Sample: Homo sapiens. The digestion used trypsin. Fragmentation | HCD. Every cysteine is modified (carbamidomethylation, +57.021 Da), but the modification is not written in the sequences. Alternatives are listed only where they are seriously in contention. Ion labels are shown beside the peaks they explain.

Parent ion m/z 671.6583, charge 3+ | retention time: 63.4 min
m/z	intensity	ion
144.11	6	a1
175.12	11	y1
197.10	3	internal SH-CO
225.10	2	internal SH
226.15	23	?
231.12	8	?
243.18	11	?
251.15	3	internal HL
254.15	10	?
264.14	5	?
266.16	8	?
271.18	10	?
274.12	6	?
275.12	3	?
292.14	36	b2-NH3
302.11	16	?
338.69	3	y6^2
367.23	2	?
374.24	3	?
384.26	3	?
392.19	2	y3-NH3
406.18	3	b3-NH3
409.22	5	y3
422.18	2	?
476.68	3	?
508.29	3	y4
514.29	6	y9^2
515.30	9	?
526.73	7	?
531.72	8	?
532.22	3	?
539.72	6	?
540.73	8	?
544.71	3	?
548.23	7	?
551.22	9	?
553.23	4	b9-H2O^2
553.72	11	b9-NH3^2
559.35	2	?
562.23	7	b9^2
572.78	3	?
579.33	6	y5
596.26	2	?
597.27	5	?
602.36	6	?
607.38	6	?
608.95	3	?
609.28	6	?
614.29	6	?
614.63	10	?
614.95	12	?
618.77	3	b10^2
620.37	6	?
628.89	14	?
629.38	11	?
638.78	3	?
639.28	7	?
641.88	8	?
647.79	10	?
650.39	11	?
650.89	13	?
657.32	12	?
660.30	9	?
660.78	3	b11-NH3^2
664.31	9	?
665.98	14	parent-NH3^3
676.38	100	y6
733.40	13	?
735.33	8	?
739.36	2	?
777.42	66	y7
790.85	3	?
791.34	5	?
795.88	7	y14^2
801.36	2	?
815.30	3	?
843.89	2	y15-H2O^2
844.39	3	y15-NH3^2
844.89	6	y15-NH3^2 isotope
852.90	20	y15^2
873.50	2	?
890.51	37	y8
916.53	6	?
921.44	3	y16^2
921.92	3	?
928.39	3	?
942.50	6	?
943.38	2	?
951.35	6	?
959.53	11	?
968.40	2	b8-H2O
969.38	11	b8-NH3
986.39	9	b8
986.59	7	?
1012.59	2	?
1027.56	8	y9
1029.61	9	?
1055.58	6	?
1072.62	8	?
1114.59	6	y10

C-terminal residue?
R (arginine).

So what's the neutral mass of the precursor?
In daltons, 2011.953, from (m/z − 1.00728) × 3.

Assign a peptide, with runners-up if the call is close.
(+43.01)-KHNNCMASHLTPAVYAR, probability 99%

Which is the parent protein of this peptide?
Creatine kinase U-type, mitochondrial (CKMT1A, P12532), residues 58 to 74.